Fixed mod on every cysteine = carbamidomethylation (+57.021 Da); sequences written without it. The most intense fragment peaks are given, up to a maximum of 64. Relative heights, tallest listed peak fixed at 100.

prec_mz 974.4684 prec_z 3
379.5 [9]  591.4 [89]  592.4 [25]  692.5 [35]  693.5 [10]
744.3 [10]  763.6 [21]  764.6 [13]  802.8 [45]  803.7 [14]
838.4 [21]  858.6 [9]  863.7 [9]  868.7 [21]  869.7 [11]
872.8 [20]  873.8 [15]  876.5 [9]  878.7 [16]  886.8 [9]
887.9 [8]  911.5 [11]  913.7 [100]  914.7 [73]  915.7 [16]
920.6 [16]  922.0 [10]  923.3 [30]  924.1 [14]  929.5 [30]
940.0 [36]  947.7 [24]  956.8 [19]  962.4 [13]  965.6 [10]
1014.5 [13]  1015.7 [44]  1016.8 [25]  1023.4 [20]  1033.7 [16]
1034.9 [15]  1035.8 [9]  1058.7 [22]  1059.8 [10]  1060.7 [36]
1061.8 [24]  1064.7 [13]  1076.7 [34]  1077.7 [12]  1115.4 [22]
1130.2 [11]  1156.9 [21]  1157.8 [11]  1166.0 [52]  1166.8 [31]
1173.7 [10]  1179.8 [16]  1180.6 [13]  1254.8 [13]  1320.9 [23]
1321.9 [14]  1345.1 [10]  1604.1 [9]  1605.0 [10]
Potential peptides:
1) TISATATTEAEPEVDN(deam)LLVSDATPDGFR - weak
Annotation: 379.5 (y3+), 591.4 (y5+), 692.5 (y6+), 763.6 (y7+), 965.6 (y9+), 1064.7 (y10+), 876.5 (b9+), 947.7 (b10+), 1076.7 (b11+), 1173.7 (b12+), 1166.0 (b23++), 858.6 (b9-H2O+), 1058.7 (b11-H2O+), 920.6 (b18-H2O++), 592.4 (y5+ 13C), 693.5 (y6+ 13C), 764.6 (y7+ 13C), 1059.8 (b11-H2O+ 13C), 1077.7 (b11+ 13C)

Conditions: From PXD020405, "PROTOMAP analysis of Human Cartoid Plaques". This one is from Homo sapiens. The peptides come from proteins digested with trypsin. Precursor fragmentation: CID. MS2 resolution: low (0.5 m/z tolerance).